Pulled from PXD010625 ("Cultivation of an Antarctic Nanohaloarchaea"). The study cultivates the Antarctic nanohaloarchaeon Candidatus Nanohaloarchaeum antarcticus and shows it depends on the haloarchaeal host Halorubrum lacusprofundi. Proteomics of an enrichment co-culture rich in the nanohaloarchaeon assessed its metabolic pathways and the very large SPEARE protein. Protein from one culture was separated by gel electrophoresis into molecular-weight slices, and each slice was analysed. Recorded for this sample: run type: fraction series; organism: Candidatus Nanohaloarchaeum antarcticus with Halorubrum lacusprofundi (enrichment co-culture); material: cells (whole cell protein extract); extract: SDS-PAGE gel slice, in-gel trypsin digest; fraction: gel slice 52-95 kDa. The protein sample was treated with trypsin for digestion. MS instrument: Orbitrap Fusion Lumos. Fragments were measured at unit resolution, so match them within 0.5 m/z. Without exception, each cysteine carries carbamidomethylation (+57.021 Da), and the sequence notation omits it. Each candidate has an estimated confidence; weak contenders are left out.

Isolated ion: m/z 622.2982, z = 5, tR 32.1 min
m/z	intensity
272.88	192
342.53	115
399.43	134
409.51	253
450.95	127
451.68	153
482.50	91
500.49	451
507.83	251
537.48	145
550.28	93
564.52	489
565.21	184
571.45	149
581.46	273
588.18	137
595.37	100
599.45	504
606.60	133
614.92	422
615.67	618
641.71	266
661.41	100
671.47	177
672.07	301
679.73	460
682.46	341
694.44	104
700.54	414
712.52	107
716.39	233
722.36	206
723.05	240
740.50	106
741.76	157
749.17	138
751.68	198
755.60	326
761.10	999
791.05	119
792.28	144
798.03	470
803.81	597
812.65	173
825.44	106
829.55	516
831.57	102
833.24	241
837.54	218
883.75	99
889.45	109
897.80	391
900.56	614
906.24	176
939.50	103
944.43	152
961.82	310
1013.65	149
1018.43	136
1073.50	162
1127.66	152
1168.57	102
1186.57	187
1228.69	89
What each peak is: y3 (409.51), y4 (537.48), y5 (700.54), y6 (829.55), y7 (900.56), y7(2+) (450.95), y8 (1013.65), y9 (1127.66), y9(2+) (564.52), y10 (1228.69), y10(2+) (614.92), y11(2+) (671.47), y12(2+) (751.68), y13(2+) (833.24), y14(2+) (897.80), y15(2+) (961.82), y15(3+) (641.71), y16(2+) (1018.43), b9 (944.43), b10 (1073.50), b11 (1186.57), b14(2+) (803.81), y5-H2O (682.46), b11-H2O (1168.57), b13(2+) or y17(3+) (722.36)
Possible identities:
1. TPDGDVTEEEIKQ[Deamidated]YCLTNLAEYKHPR: probable
Mods: deamidation on Q13 | Error: -0.2 ppm | Explained intensity: 44% | Cleavages seen: 15 of 25 | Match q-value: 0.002